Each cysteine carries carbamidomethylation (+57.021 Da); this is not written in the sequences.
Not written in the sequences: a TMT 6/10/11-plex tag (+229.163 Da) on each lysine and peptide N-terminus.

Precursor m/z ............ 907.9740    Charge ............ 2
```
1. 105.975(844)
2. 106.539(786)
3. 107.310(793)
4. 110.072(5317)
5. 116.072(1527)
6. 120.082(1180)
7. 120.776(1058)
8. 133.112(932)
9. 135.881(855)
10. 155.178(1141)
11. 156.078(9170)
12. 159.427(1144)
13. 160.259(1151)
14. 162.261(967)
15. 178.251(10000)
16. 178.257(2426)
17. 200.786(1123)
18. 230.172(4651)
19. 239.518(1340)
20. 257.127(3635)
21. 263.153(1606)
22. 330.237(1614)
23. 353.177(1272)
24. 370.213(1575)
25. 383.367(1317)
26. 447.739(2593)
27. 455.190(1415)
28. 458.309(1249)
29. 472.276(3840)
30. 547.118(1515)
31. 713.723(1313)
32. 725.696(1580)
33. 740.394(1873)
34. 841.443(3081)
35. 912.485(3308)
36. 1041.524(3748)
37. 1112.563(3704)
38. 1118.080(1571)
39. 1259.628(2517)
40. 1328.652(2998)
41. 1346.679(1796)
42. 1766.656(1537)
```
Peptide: QNPNGTAEAFSVLTH, 0.99
Molecular formula: C76[13C]4H124N21[15N]O26
Error: +9.5 ppm
Intensity explained: 56%
Protein's organism: Desulfitobacterium hafniense
Order not shown by the fragments: Q1-N2, P3-G5
What each peak is:
156.078: y1
257.127: y2
370.213: y3
472.276: b2
740.394: b5
841.443: b6
912.485: b7
1041.524: b8
1112.563: b9
1259.628: b10
1346.679: b11
1328.652: b11-H2O
330.237: a1
110.072: imm. H
120.082: imm. F
230.172: cleaved tag

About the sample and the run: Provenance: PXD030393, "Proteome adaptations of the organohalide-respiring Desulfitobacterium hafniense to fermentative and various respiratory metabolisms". Origin (species): Desulfitobacterium hafniense DCB-2. Experimental condition: strain: DCB-2; material: cells; extract: OFF-Gel peptide fraction; fraction: 05. Proteins were subjected to digestion with trypsin. The peptide ions were fragmented by HCD; the mass spectrometer was Orbitrap Fusion Lumos.